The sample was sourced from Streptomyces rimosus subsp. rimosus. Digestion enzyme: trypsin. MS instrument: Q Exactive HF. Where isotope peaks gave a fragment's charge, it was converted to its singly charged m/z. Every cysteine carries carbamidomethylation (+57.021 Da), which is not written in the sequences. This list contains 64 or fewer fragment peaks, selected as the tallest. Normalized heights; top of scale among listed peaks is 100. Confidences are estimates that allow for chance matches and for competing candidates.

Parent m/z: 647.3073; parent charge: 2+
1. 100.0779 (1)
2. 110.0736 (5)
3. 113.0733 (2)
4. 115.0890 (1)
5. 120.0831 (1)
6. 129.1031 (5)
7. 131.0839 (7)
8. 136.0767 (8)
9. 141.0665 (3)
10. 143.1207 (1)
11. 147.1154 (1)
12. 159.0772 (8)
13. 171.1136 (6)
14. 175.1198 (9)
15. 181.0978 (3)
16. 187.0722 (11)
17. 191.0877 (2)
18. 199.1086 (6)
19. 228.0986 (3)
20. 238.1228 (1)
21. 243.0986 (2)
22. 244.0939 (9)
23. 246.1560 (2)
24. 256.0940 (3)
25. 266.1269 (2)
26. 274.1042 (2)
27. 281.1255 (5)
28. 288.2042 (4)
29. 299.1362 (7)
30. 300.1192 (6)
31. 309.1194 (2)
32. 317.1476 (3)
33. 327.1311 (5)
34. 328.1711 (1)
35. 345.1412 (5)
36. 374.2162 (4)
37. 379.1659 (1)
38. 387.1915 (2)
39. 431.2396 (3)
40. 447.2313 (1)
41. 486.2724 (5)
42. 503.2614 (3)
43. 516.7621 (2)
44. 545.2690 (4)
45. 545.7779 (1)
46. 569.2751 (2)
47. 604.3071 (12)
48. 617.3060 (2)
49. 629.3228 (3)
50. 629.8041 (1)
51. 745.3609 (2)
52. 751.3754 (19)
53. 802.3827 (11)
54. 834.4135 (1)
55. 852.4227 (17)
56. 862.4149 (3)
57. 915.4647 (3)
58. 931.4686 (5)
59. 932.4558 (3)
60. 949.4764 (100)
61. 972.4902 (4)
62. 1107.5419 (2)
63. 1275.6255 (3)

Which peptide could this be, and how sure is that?
* ADGTPTFTEQAR (secure)

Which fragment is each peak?
y1+	175.1198
y2+	246.1560
y3+	374.2162
y4+	503.2614
y5+	604.3071
y6+	751.3754
y7+	852.4227
y8+	949.4764
y10+	1107.5419
b2+	187.0722
b3+	244.0939
b4+	345.1412
y7-H2O+	834.4135
y8-H2O+	931.4686
y8-NH3+	932.4558
y9-H2O++	516.7621
y10-H2O++	545.2690
b4-H2O+	327.1311
a2+	159.0772
a4+	317.1476
int. TP-CO	171.1136
int. TP-H2O	181.0978
int. TP	199.1086
int. DGT-H2O	256.0940
int. DGT	274.1042
F immonium	120.0831